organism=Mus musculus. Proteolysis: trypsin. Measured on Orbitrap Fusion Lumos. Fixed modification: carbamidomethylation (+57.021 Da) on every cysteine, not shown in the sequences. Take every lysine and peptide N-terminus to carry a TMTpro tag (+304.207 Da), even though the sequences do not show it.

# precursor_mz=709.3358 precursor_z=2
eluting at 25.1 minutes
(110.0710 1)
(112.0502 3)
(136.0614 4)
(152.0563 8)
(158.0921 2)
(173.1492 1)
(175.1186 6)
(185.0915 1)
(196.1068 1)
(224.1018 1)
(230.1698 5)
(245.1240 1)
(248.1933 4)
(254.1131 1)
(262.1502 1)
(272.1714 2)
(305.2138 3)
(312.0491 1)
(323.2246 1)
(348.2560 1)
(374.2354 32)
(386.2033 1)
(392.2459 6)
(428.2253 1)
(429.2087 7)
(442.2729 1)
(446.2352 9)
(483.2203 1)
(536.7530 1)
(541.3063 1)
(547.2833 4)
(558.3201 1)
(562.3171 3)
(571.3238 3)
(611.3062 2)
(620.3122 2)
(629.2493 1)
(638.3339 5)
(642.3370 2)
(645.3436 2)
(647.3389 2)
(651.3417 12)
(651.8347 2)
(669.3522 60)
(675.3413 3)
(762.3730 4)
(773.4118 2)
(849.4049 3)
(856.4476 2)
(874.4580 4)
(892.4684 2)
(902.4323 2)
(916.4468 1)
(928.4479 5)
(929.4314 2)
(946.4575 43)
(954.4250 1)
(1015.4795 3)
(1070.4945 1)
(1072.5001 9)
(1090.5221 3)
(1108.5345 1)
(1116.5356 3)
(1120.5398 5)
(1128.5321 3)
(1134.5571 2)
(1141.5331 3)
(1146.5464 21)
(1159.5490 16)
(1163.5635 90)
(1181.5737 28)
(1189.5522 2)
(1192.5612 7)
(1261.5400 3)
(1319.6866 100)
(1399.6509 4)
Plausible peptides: {"S(ph)PSSQTPSSR": "99%"}
Modified residues: phosphorylation on S1
Molecular formula: C48[13C]7H94N15[15N]2O24P
Monoisotopic mass: 1416.6571 Da
Precursor mass error: -0.0 ppm
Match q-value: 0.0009
Protein: Denticleless protein homolog (Dtl, Q3TLR7)
Precursor neutral mass: 1416.657 Da
Order taken from the database: P7-S8
Peak labels: 158.0921 (y1-NH3), 175.1186 (y1), 245.1240 (y2-NH3), 262.1502 (y2), 305.2138 (whole tag), 428.2253 (y4-H2O), 429.2087 (y4-NH3), 446.2352 (y4), 547.2833 (y5), 558.3201 (b3-H3PO4), 675.3413 (y6), 762.3730 (y7), 773.4118 (b5-H3PO4), 849.4049 (y8), 874.4580 (b6-H3PO4), 928.4479 (y9-H2O), 929.4314 (y9-NH3), 946.4575 (y9), 954.4250 (b6-H2O)